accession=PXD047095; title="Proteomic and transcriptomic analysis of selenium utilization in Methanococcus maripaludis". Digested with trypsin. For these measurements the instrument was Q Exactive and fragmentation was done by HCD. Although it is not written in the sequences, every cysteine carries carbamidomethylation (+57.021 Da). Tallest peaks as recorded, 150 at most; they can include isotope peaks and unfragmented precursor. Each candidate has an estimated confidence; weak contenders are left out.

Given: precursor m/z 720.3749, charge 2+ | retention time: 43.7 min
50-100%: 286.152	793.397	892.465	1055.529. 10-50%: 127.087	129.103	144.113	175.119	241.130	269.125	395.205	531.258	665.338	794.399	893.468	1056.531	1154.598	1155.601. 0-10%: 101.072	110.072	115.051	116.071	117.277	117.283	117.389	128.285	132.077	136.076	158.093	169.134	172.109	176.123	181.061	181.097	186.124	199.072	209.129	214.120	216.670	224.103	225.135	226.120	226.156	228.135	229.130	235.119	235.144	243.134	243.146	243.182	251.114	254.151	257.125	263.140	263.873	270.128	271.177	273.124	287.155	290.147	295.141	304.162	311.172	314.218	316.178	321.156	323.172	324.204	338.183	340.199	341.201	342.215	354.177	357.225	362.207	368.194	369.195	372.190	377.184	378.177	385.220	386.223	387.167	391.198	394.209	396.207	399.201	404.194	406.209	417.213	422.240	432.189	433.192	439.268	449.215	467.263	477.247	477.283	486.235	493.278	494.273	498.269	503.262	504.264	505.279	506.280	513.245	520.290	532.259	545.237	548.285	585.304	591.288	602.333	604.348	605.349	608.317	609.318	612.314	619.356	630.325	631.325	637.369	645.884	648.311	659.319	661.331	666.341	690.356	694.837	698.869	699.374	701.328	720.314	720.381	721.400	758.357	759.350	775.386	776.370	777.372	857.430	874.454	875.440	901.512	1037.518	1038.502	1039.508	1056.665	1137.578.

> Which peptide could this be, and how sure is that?
* GGK(carb)VYVQGNVGYR	90%

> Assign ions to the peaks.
[(101.072, "immonium Q"), (115.051, "b2"), (136.076, "immonium Y"), (158.093, "y1-NH3"), (175.119, "y1"), (176.123, "y1+i"), (186.124, "internal NV-CO"), (214.120, "internal NV"), (228.135, "internal VQ"), (229.130, "internal GK(carb)"), (235.144, "internal VY-CO"), (243.182, "internal K(carb)V-CO"), (263.140, "internal VY"), (269.125, "b3-NH3"), (270.128, "b3-NH3+i"), (271.177, "internal K(carb)V"), (286.152, "b3"), (287.155, "b3+i"), (321.156, "y2-NH3"), (338.183, "y2"), (357.225, "a4"), (362.207, "internal VYV"), (368.194, "b4-NH3"), (369.195, "b4-NH3+i"), (378.177, "y3-NH3"), (385.220, "b4"), (386.223, "b4+i"), (391.198, "internal YVQ"), (395.205, "y3"), (396.207, "y3+i"), (399.201, "internal VQGN"), (477.247, "y4-NH3"), (494.273, "y4"), (520.290, "a5"), (531.258, "b5-NH3"), (532.259, "b5-NH3+i"), (548.285, "b5"), (591.288, "y5-NH3"), (608.317, "y5"), (609.318, "y5+i"), (630.325, "b6-NH3"), (631.325, "b6-NH3+i"), (648.311, "y6-NH3"), (665.338, "y6"), (666.341, "y6+i"), (776.370, "y7-NH3"), (777.372, "y7-NH3+i"), (793.397, "y7"), (794.399, "y7+i"), (875.440, "y8-NH3"), (892.465, "y8"), (893.468, "y8+i"), (1038.502, "y9-NH3"), (1039.508, "y9-NH3+i"), (1055.529, "y9"), (1056.531, "y9+i"), (1137.578, "y10-NH3"), (1154.598, "y10"), (1155.601, "y10+i")]